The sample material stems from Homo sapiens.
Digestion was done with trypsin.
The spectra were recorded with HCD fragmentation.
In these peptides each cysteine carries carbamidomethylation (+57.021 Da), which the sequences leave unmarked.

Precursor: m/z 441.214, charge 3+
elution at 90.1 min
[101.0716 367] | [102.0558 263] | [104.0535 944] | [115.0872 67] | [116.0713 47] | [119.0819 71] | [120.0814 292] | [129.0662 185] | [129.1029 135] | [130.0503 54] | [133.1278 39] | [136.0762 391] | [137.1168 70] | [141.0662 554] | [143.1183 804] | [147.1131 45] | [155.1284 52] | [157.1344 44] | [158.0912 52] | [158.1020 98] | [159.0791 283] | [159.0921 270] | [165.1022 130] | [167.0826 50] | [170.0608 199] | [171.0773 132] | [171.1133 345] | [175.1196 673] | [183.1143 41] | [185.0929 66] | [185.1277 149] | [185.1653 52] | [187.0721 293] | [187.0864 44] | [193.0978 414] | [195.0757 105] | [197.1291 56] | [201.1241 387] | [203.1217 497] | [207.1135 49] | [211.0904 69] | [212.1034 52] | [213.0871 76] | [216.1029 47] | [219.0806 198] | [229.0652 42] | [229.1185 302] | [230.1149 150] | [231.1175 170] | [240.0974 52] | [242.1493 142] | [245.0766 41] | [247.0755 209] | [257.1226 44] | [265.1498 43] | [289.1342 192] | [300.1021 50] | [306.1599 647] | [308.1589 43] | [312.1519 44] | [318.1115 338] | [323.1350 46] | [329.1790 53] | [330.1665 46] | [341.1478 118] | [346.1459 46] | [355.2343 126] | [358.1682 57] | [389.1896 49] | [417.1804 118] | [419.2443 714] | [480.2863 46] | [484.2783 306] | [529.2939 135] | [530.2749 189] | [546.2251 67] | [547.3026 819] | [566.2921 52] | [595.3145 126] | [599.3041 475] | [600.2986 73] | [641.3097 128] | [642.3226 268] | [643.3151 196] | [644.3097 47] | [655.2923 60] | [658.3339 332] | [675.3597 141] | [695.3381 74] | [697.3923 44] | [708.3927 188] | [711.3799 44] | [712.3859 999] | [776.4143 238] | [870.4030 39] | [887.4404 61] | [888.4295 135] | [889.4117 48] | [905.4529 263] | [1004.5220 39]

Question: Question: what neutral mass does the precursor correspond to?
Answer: Computed: 1320.620 Da. Method: (m/z − 1.00728) × 3.

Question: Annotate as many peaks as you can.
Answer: y1 +R = 175.1196, y2 +M = 306.1599, y3 +L = 419.2443, y4 +Q = 547.3026, y5 +Q = 675.3597, y6 +T = 776.4143, y7 +E = 905.4529, y8 +V = 1004.5220, b2 +AD = 187.0721, b3 +M = 318.1115, b4 +V = 417.1804, b5 +E = 546.2251, y1-NH3 = 158.0912, y2-NH3 = 289.1342, y4-H2O = 529.2939, y4-NH3 = 530.2749, y5-NH3 = 658.3339, y7-H2O = 887.4404, y7-NH3 = 888.4295, b3-H2O = 300.1021, a2 = 159.0791, internal VET = 330.1665, internal DMV = 346.1459, immonium Q = 101.0716, immonium E = 102.0558, immonium M = 104.0535

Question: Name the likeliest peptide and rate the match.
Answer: ADMVETQQLMR 99%

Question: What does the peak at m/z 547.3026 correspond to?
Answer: The peak at m/z 547.3026 is assigned to y4, which represents the last 4 residues (QLMR), charge 1+.

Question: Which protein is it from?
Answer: EH domain-containing protein 2 (EHD2, Q9NZN4), residues 221 to 231.

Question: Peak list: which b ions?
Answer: b2, b3, b4 and b5.

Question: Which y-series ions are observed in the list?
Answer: y1, y2, y3, y4, y5, y6, y7 and y8.